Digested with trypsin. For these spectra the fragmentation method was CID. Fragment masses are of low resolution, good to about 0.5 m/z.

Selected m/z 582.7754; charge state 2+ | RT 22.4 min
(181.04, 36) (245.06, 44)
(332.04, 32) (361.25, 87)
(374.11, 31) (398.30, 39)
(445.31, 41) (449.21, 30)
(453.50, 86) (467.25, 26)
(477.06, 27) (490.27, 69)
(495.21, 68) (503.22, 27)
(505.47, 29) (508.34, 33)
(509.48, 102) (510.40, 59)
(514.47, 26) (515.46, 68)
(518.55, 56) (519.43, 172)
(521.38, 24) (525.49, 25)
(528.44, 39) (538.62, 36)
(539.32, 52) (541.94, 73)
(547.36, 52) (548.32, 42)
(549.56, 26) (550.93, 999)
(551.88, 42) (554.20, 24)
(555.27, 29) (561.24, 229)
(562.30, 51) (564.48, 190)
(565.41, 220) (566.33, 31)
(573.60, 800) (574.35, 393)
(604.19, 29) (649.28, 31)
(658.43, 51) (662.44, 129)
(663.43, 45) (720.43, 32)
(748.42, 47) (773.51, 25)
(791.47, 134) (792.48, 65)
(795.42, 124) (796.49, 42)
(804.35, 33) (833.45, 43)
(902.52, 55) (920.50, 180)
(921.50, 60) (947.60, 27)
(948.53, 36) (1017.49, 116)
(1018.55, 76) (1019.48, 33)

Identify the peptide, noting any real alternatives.
M(+15.99)PEETAETLK (prob. 0.99)

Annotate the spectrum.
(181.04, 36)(?) (245.06, 44)(b2)
(332.04, 32)(?) (361.25, 87)(y3)
(374.11, 31)(b3) (398.30, 39)(?)
(445.31, 41)(?) (449.21, 30)(?)
(453.50, 86)(?) (467.25, 26)(?)
(477.06, 27)(?) (490.27, 69)(y4)
(495.21, 68)(?) (503.22, 27)(b4)
(505.47, 29)(?) (508.34, 33)(?)
(509.48, 102)(y9^2) (510.40, 59)(?)
(514.47, 26)(?) (515.46, 68)(?)
(518.55, 56)(?) (519.43, 172)(?)
(521.38, 24)(?) (525.49, 25)(?)
(528.44, 39)(?) (538.62, 36)(?)
(539.32, 52)(?) (541.94, 73)(?)
(547.36, 52)(?) (548.32, 42)(?)
(549.56, 26)(?) (550.93, 999)(?)
(551.88, 42)(?) (554.20, 24)(?)
(555.27, 29)(?) (561.24, 229)(y5)
(562.30, 51)(y5 13C) (564.48, 190)(?)
(565.41, 220)(?) (566.33, 31)(?)
(573.60, 800)(parent-H2O^2) (574.35, 393)(?)
(604.19, 29)(b5) (649.28, 31)(?)
(658.43, 51)(?) (662.44, 129)(y6)
(663.43, 45)(y6 13C) (720.43, 32)(?)
(748.42, 47)(?) (773.51, 25)(y7-H2O)
(791.47, 134)(y7) (792.48, 65)(y7 13C)
(795.42, 124)(?) (796.49, 42)(?)
(804.35, 33)(b7) (833.45, 43)(?)
(902.52, 55)(y8-H2O) (920.50, 180)(y8)
(921.50, 60)(y8 13C) (947.60, 27)(?)
(948.53, 36)(?) (1017.49, 116)(y9)
(1018.55, 76)(?) (1019.48, 33)(?)

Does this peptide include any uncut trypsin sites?
None were missed.

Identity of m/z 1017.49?
Ion y9 is the peak at m/z 1017.49: the last 9 residues (PEETAETLK), charge 1+.